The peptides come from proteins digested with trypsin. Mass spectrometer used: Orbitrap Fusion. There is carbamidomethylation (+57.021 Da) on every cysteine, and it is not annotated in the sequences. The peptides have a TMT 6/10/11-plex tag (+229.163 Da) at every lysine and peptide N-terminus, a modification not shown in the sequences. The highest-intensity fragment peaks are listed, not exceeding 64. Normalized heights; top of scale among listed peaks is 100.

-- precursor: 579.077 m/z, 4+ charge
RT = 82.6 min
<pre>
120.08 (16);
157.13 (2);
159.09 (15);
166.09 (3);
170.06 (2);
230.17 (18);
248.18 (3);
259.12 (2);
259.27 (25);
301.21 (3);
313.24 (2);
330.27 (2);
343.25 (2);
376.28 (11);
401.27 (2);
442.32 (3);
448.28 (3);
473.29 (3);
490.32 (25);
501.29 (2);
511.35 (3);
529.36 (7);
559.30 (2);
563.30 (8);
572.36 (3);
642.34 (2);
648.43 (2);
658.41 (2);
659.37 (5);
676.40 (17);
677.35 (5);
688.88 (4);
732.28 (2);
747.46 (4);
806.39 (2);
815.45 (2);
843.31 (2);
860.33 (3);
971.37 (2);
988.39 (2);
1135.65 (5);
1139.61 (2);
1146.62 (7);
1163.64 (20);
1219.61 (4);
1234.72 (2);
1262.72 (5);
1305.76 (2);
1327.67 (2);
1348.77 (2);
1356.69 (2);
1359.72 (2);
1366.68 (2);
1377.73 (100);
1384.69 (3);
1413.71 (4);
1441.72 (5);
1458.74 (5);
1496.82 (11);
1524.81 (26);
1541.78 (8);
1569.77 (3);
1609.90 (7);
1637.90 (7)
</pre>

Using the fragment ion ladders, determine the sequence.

Converting the precursor at m/z 579.077 (4+) to neutral mass gives 2312.279 Da.

y series from the C-terminal end, starting value H2O + H+ (19.018):
y1 376.28: +357.26 = K(+229.16)
y2 490.32: +114.04 = N
y3 676.40: +186.08 = W
Remaining mass between the last y ion and MH+: 1636.89 = residues not identified by this step

b series, N-terminal residue first, counted from a proton (1.007):
b1 301.21: +300.20 = A with the terminal +229.16
b2 448.28: +147.07 = F
b3 563.30: +115.02 = D
b4 677.35: +114.05 = N
b5 806.39: +129.04 = E
b7 1262.72: +456.33 = a gap that could be K(+229.16) + V
b9 1524.81: +262.09 = a gap that could be D + F, or M + M
b10 1637.90: +113.09 = L/I
MH+ minus water minus the last b ion: 657.38 = residues not identified by this step

Together the steps give AFDNE[gap 456.33][gap 262.09]LWNK, with each open stretch written as its mass. L is written for L/I.

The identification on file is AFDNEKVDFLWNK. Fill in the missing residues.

456.33 Da is K(+229.16)V, whose residues add up to 456.326.
262.09 Da is DF, whose residues add up to 262.095.
Total: 2312.277 Da calculated, 2312.279 Da from the precursor.

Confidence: very high
Peak labels:
* 120.08 = imm(F)
* 159.09 = imm(W)
* 230.17 = intact tag
* 301.21 = b1
* 376.28 = y1
* 448.28 = b2
* 473.29 = y2-17
* 490.32 = y2
* 563.30 = b3
* 572.36 = KVD internal
* 659.37 = y3-17
* 676.40 = y3
* 677.35 = b4
* 806.39 = b5
* 1146.62 = b6-17
* 1234.72 = a7
* 1262.72 = b7
* 1496.82 = a9
* 1524.81 = b9
* 1609.90 = a10
* 1637.90 = b10